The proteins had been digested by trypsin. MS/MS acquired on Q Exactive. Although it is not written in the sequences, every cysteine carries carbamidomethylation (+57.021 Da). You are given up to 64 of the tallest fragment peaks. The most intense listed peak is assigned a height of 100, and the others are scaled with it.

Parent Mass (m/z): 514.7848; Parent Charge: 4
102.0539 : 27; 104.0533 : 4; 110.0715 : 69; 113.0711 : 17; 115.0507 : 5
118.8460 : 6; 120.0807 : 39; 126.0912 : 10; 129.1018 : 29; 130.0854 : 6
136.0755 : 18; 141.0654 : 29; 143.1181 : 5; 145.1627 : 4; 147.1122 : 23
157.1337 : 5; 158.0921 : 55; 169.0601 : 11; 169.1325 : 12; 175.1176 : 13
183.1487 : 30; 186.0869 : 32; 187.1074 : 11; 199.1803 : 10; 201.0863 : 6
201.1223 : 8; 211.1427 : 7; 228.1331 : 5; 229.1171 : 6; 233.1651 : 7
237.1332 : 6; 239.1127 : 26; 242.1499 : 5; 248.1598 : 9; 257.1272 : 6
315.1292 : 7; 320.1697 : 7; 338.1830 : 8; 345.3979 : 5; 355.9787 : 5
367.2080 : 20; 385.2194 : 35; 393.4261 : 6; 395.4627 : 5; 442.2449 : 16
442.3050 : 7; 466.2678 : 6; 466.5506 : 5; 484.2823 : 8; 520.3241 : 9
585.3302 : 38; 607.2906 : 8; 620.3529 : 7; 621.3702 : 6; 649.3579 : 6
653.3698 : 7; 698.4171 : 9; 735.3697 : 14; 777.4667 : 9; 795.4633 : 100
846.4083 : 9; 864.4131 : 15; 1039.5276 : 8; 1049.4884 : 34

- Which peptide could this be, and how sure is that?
  NAEAANHLIDVLPLTVHTK
Estimated confidence: 0.99

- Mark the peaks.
  147.1122 (y1+); 248.1598 (y2+); 385.2194 (y3+); 484.2823 (y4+); 585.3302 (y5+); 698.4171 (y6+); 795.4633 (y7+); 186.0869 (b2+); 315.1292 (b3+); 1049.4884 (b10+); 129.1018 (y1-H2O+); 130.0854 (y1-NH3+); 367.2080 (y3-H2O+); 777.4667 (y7-H2O+); 169.0601 (b2-NH3+); 158.0921 (a2+); 183.1487 (internal LP-CO); 201.0863 (internal AE); 201.1223 (internal TV); 211.1427 (internal LP); 229.1171 (internal ID); 237.1332 (internal VH); 239.1127 (internal HT); 320.1697 (internal TVH-H2O); 338.1830 (internal TVH); 102.0539 (imm E); 110.0715 (imm H)

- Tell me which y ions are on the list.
  y1, y2, y3, y4, y5, y6 and y7.

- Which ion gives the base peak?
  m/z 795.4633, ion y7+, the last 7 residues (PLTVHTK), charge 1+.

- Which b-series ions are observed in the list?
  b2, b3 and b10.